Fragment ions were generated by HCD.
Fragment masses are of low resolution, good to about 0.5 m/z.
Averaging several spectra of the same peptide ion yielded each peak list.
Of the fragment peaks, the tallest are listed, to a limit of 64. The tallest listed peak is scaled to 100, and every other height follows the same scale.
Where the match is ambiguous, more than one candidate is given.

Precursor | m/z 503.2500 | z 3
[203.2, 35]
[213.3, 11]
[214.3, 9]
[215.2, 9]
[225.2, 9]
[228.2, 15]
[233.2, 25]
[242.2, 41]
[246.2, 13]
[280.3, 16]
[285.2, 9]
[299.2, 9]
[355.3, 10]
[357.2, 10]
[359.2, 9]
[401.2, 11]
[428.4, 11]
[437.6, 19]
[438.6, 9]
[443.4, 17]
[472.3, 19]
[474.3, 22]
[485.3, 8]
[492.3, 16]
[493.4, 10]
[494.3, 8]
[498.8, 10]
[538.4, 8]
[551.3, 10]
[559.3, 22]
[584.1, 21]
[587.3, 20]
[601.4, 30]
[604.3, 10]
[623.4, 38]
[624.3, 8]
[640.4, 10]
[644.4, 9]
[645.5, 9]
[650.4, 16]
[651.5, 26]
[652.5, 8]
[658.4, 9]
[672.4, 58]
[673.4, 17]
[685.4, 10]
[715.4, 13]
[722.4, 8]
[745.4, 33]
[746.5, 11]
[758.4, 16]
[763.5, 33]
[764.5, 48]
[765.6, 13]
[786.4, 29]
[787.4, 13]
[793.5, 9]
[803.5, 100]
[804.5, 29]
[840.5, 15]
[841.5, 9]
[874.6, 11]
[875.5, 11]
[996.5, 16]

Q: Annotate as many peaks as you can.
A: 492.3: y4; 623.4: y5 +M; 722.4: y6 +V; 793.5: y7 +A; 359.2: b3 +SRD; 587.3: b5 +DL; 715.4: b6 +Q; 786.4: b7 +A; 443.4: b8^2+ +V; 559.3: a5; 624.3: y5 iso1; 787.4: b7 iso1

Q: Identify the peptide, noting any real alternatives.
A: SRDDLQAVMAM[Oxidation]VR, 95%

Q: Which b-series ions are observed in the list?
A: b3, b5, b6, b7 and b8.